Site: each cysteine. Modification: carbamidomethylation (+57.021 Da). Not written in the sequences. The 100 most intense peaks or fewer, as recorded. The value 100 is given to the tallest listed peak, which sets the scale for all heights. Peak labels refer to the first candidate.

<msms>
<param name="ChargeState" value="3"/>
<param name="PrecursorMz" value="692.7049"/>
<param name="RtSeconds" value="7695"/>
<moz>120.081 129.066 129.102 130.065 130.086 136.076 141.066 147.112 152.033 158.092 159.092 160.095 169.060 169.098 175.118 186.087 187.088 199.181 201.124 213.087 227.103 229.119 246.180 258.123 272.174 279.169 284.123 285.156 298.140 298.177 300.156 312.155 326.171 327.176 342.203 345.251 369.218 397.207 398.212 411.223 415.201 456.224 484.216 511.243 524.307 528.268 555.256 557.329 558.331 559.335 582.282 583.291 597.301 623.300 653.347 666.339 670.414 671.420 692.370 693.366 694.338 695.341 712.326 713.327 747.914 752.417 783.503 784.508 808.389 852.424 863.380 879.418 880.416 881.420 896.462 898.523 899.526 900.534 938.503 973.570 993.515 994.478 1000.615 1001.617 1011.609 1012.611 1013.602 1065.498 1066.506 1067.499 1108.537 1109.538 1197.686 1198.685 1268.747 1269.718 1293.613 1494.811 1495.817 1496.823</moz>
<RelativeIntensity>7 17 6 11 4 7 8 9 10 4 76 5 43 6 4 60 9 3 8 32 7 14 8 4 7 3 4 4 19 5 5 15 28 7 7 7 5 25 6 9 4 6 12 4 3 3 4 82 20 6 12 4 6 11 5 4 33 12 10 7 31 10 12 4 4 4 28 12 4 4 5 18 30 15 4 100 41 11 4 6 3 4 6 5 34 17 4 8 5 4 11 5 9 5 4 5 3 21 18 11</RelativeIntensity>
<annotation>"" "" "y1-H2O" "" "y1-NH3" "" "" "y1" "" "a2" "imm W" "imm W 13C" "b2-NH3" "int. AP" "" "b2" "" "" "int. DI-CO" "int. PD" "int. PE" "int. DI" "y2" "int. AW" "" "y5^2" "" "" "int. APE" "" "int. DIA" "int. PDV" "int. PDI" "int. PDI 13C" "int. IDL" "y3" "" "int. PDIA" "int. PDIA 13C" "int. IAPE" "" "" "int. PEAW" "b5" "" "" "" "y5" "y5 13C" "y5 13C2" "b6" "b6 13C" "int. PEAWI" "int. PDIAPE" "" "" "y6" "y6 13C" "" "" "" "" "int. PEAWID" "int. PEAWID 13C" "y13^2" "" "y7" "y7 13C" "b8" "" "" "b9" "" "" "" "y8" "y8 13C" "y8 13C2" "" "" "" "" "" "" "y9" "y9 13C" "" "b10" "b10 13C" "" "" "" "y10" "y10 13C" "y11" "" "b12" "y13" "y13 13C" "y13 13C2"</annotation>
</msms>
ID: GQPDIAPEAWIDLLPDVVK, almost certain, 99%
Chemical formula: C96H150N22O29; Bonds covered: 13 of 18; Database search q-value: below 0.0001

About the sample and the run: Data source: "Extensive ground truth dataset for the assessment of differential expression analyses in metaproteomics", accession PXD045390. The peptides come from proteins digested with trypsin. MS/MS on Orbitrap Exploris 480, fragmentation by HCD.